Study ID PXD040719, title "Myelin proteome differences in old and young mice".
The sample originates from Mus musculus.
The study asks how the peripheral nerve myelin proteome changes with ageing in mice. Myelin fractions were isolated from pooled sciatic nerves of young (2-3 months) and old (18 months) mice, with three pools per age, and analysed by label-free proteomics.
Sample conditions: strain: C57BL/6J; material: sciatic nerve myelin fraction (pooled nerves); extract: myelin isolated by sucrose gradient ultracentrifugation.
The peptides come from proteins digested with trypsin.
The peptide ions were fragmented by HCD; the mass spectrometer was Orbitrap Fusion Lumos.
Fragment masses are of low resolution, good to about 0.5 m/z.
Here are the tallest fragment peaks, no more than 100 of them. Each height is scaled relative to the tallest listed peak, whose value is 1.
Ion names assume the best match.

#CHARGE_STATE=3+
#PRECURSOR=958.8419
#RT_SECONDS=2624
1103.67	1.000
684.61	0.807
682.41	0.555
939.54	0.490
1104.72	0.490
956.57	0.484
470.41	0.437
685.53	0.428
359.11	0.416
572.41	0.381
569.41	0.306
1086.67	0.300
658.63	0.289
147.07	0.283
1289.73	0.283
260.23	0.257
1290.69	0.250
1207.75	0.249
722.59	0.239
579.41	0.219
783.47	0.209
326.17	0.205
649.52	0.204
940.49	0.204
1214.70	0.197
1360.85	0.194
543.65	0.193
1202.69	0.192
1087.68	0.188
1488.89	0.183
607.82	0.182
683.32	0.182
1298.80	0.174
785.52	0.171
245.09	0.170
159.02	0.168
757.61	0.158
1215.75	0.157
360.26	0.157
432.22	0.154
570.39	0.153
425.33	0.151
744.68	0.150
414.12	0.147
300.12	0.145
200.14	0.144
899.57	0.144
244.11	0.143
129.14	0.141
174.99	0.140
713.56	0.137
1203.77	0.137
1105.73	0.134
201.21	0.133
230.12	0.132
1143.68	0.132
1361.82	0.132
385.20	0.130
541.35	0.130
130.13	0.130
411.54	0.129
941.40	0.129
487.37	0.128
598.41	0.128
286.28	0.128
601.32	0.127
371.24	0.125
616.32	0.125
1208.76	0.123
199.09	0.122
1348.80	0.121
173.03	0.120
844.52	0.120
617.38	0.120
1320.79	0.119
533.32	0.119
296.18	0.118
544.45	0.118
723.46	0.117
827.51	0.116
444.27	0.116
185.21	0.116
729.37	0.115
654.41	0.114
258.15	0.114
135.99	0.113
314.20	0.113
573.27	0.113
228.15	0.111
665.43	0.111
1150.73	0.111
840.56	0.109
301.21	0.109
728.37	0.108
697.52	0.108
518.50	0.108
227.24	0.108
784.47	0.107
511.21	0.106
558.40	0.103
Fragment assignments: 147.07 (y1+ +K), 260.23 (y2+ +I), 684.61 (y6+), 785.52 (y7+ +T), 899.57 (y8+ +N), 956.57 (y9+ +G), 1103.67 (y10+ +F), 1202.69 (y11+ +V), 1289.73 (y12+ +S), 1360.85 (y13+ +A), 1488.89 (y15+ +GA), 245.09 (b2+ +PM[Oxidation]), 359.11 (b3+ +N), 569.41 (b5+ +PL), 682.41 (b6+ +I), 783.47 (b7+ +T), 840.56 (b8+ +G), 939.54 (b9+ +V), 470.41 (b9++), 1086.67 (b10+ +F), 1143.68 (b11+ +G), 572.41 (b11++), 1214.70 (b12+ +A), 722.59 (b15++ +TAG), 129.14 (y1-H2O+), 713.56 (b15-H2O++), 541.35 (a5+), 654.41 (a6+), 683.32 (b6+ isotope), 685.53 (y6+ isotope), 784.47 (b7+ isotope), 940.49 (b9+ isotope), 1087.68 (b10+ isotope), 1104.72 (y10+ isotope), 1203.77 (y11+ isotope), 1215.75 (b12+ isotope), 1290.69 (y12+ isotope), 1361.82 (y13+ isotope)
Likeliest peptide: PM[Oxidation]NPLITGVFGATAGAASVFGNTPLDVIK
Probability correct: 70%
Also possible: P[Oxidation]MNPLITGVFGATAGAASVFGNTPLDVIK - 20%
Measured neutral mass: 2873.504 Da